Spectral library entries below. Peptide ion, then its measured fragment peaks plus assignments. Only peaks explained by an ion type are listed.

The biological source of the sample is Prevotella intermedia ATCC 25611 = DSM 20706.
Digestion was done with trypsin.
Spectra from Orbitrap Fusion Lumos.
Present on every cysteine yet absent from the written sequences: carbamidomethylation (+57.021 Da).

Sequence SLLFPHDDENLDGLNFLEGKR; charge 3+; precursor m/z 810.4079
110.071 11 imm H
120.081 24 imm F
173.128 79 a2
175.119 35 y1
201.123 100 b2
235.119 28 PH internal
285.156 11 GLN internal
314.208 64 b3
360.236 31 y3
465.174 12 PHDD internal
489.280 43 y4
602.364 56 y5
708.258 33 PHDDEN internal
749.432 51 y6
846.449 20 y7-NH3
863.474 89 y7
936.456 20 y16^2
936.955 33 y16^2 M+1
975.965 20 y17-H2O^2
976.559 22 y8
984.973 90 y17^2
1033.579 78 y9
1054.489 17 b9
1058.510 14 y18^2
1059.012 24 y18^2 M+1
1131.583 16 y10-NH3
1148.606 79 y10
1168.528 30 b10
1453.657 17 b13
1734.839 20 y15
Assignment confidence: 0.99

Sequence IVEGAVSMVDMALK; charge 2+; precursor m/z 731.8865
129.102 16 y1-H2O
147.113 12 y1
185.165 100 a2
201.123 12 VE-CO internal
213.160 47 b2
229.118 6 VE internal
258.109 15 EGA internal
260.198 6 y2
286.140 12 VEG internal
318.111 6 DMA internal
331.235 9 y3
342.202 7 b3
357.178 20 VEGA internal
399.225 5 b4
433.177 5 SMVD internal
442.267 6 a5
462.276 14 y4
470.262 12 b5
577.304 21 y5
676.375 16 y6
807.408 35 y7
894.445 75 y8
993.514 37 y9
1064.552 16 y10
1121.573 37 y11
1232.606 15 y12-H2O
1250.616 62 y12
Assignment confidence: 0.99

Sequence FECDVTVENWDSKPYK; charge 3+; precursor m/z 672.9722
120.081 100 imm F
129.102 13 y1-H2O
130.086 5 y1-NH3
133.043 15 imm C(cam)
147.113 12 y1
159.092 31 imm W
173.128 14 VT-CO internal
201.124 10 VT internal
233.129 6 PY-CO internal
249.124 79 a2
261.124 6 PY internal
276.065 37 CD internal
277.118 36 b2
298.140 7 DVT-H2O internal
301.130 5 NW internal
310.176 8 y2
316.151 6 DVT internal
375.134 24 CDV internal
387.097 13 ECD-H2O internal
405.108 7 ECD internal
407.229 55 y3
437.149 7 b3
476.182 12 CDVT internal
535.324 7 y4
552.176 10 b4
622.356 25 y5
651.244 6 b5
675.327 5 y11-NH3^2
683.836 15 y11^2
733.370 7 y12^2
734.282 10 b6-H2O
737.383 30 y6
752.294 7 b6
790.884 6 y13^2
791.386 7 y13^2 M+1
870.900 14 y14^2
923.462 20 y7
935.422 5 y15^2
1020.477 7 y8-NH3
1037.505 29 y8
1148.541 6 y9-H2O
1149.527 12 y9-NH3
1166.548 40 y9
1265.616 18 y10
1366.663 22 y11
Assignment confidence: 0.99